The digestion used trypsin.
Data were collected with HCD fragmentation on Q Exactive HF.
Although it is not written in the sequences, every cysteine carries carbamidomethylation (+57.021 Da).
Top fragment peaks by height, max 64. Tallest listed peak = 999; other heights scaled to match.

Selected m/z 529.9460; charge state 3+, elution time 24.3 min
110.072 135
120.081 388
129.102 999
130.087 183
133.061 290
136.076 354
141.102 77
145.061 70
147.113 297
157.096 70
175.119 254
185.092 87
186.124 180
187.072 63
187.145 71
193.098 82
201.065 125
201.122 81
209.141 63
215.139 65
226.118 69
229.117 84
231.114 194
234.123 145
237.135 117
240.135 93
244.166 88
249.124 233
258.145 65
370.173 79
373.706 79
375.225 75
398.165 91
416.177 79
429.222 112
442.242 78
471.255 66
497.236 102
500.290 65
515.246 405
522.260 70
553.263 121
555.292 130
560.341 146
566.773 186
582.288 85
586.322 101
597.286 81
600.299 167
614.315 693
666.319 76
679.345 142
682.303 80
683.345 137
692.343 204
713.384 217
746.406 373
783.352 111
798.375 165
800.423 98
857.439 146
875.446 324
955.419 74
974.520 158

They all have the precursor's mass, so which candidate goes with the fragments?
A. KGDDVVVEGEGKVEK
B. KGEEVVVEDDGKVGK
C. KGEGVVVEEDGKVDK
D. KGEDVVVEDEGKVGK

Option A: KGDDVVVEGEGKVEK.

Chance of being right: 0.99
Explained peaks: 147.113 is y1, 375.225 is y3, 560.341 is y5, 746.406 is y7, 373.706 is y7(2+), 875.446 is y8, 974.520 is y9, 186.124 is b2, 416.177 is b4, 515.246 is b5, 614.315 is b6, 713.384 is b7, 129.102 is y1-18, 130.087 is y1-17, 258.145 is y2-18, 857.439 is y8-18, 429.222 is y8-18(2+), 398.165 is b4-18, 497.236 is b5-18, 249.124 is b5-18(2+), 597.286 is b6-17, 586.322 is a6